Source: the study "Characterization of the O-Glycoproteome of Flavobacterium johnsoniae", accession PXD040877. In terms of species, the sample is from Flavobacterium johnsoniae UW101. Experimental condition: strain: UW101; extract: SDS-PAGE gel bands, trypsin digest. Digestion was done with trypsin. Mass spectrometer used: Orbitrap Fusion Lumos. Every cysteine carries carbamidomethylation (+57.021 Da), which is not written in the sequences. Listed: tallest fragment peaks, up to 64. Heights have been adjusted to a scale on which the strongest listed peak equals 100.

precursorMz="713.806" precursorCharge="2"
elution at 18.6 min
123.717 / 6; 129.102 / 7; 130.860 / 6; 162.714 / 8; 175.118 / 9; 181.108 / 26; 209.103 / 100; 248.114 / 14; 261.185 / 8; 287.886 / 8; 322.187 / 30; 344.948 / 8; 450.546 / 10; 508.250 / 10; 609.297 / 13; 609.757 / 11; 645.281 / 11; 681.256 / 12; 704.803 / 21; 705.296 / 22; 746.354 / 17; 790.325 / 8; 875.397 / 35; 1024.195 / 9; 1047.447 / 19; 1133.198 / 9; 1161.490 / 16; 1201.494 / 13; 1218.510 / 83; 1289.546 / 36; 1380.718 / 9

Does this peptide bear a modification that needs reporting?
No, none.

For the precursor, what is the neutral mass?
The neutral mass is 1425.597 Da, from (m/z − 1.00728) × 2.

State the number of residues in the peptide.
Length: 13 residues.

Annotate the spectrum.
175.118 -> y1 +R, 322.187 -> y2 +F, 508.250 -> y4 +GE, 609.297 -> y5 +T, 746.354 -> y6 +H, 875.397 -> y7 +E, 1047.447 -> y9 +GD, 1161.490 -> y10 +N, 1218.510 -> y11 +G, 609.757 -> y11(2+), 1289.546 -> y12 +A, 645.281 -> y12(2+), 209.103 -> b2 +HA, 681.256 -> b7, 1201.494 -> y11-NH3, 248.114 -> b3-H2O, 181.108 -> a2, 704.803 -> precursor-H2O(2+), 705.296 -> precursor-NH3(2+)

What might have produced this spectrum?
HAGNGDEHTGEFR
Confidence: very strong

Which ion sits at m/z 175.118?
The m/z 175.118 peak is y1, meaning the last residue (R), charge 1+.

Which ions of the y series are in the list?
y1, y2, y4, y5, y6, y7, y9, y10, y11 and y12.

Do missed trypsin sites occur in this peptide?
None present.